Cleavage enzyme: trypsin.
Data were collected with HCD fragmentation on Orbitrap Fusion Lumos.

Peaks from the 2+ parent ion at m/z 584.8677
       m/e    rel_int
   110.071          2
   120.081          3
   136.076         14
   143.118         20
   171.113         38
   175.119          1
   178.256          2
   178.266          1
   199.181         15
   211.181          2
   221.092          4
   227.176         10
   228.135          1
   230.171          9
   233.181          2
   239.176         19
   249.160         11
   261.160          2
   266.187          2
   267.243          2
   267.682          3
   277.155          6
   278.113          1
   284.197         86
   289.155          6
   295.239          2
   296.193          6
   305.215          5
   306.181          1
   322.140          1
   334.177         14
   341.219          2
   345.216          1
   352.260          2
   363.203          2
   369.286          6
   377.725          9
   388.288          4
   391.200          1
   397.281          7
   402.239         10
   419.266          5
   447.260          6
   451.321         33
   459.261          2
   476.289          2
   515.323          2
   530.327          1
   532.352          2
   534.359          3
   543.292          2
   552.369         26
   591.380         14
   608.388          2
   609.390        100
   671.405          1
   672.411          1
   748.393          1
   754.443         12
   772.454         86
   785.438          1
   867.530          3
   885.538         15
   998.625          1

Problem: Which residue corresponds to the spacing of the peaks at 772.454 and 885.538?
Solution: Gap: 113.084 | Match: leucine or isoleucine (L/I) | Residue mass: 113.084

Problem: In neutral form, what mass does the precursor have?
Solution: 1167.721 Da, the result of (m/z minus 1.00728) times 2.

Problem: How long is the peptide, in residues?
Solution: The peptide has 8 residues.

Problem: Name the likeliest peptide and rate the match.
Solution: GILLYGTK[+304.2071]
Probability correct: 0.99

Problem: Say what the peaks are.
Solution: 451.321 y1 | 552.369 y2 | 609.390 y3 | 772.454 y4 | 885.538 y5 | 998.625 y6 | 171.113 b2 | 284.197 b3 | 397.281 b4 | 534.359 y2-H2O | 591.380 y3-H2O | 754.443 y4-H2O | 377.725 y4-H2O²⁺ | 867.530 y5-H2O | 266.187 b3-H2O | 143.118 a2 | 369.286 a4 | 199.181 int(IL-CO) | 221.092 int(YG) | 227.176 int(IL) | 249.160 int(LY-CO) | 277.155 int(LY) | 322.140 int(YGT) | 334.177 int(LYG) | 447.260 int(LLYG) | 136.076 imm. Y | 305.215 tag ion

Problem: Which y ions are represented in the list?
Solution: y1, y2, y3, y4, y5 and y6.